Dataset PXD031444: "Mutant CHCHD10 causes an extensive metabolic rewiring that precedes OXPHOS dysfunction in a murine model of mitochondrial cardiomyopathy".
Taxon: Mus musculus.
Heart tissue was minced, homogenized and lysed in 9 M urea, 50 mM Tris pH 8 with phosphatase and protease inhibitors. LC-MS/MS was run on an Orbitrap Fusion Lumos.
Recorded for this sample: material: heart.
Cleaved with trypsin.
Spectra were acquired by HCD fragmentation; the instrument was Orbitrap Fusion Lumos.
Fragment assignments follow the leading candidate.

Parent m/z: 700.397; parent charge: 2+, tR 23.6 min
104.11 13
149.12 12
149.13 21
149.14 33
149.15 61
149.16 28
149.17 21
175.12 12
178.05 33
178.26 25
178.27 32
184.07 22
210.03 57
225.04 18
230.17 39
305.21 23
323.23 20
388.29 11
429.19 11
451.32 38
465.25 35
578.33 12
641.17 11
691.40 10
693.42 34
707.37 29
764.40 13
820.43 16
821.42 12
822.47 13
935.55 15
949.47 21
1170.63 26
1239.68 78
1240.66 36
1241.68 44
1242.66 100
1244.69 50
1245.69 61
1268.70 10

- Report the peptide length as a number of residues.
  A total of 7 residues.

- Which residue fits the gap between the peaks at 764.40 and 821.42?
  The two peaks differ by 57.02; this matches glycine (G), residue mass 57.02.

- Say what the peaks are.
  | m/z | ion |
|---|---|
| 451.32 | y1 |
| 465.25 | b1 |
| 693.42 | y4 |
| 707.37 | b3 |
| 305.21 | whole tag |
| 949.47 | b6 |
| 935.55 | y6 |
| 764.40 | b4 |
| 822.47 | y5 |
| 578.33 | b2 |
| 821.42 | b5 |
| 691.40 | parent-18^2+ |

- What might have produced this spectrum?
  [TMTpro]-C[Carbamidomethyl]IEGGQK[TMTpro]
Match confidence: confident

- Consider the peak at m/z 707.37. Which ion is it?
  Peak at m/z 707.37, assigned b3: the first 3 residues (CIE), charge 1+.

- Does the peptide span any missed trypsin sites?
  It has none.

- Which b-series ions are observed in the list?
  b1, b2, b3, b4, b5 and b6.

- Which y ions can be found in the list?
  y1, y4, y5 and y6.